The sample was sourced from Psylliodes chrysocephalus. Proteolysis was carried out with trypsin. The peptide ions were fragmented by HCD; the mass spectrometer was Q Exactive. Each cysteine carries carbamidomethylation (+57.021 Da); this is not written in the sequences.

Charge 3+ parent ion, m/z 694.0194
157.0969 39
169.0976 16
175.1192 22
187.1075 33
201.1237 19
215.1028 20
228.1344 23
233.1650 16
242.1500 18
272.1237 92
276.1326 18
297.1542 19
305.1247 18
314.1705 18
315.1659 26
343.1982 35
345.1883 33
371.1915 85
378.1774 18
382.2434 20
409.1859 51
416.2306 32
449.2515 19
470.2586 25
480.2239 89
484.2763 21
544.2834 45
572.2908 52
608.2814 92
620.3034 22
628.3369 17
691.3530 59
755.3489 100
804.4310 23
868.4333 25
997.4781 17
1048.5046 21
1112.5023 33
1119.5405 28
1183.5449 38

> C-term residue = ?
Arginine, i.e. R.

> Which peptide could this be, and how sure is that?
GVDVVLNSLADELFQASM(ox)R
Match probability: 0.99
Alternative assignments: n/a

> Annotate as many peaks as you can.
755.3489 is y6, 608.2814 is y5, 272.1237 is b3, 480.2239 is y4, 371.1915 is b4, 691.3530 is y6-CH4SO, 409.1859 is y3, 544.2834 is y5-CH4SO, 157.0969 is b2, 1183.5449 is y10, 343.1982 is a4, 1112.5023 is y9, 345.1883 is y3-CH4SO, 187.1075 is internal-VD-CO, 1119.5405 is y10-CH4SO, 315.1659 is internal-LNS, 470.2586 is b5, 868.4333 is y7, 228.1344 is internal-LN, 804.4310 is y7-CH4SO, 175.1192 is y1, 1048.5046 is y9-CH4SO, 215.1028 is internal-VD, 201.1237 is internal-SL, 297.1542 is internal-LNS-H2O, 378.1774 is y6++, 305.1247 is y2-NH3, 314.1705 is internal-VDV, 276.1326 is internal-FQ, 997.4781 is y8

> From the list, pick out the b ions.
b2, b3, b4 and b5.

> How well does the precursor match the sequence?
The m/z should be 694.0175 in theory, so the error is +2.7 ppm.

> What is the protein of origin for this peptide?
Fatty acid synthase (PSYICH_LOCUS3221, A0A9P0G9W7), residues 1573 to 1591.

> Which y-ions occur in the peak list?
y1, y3, y4, y5, y6, y7, y8, y9 and y10.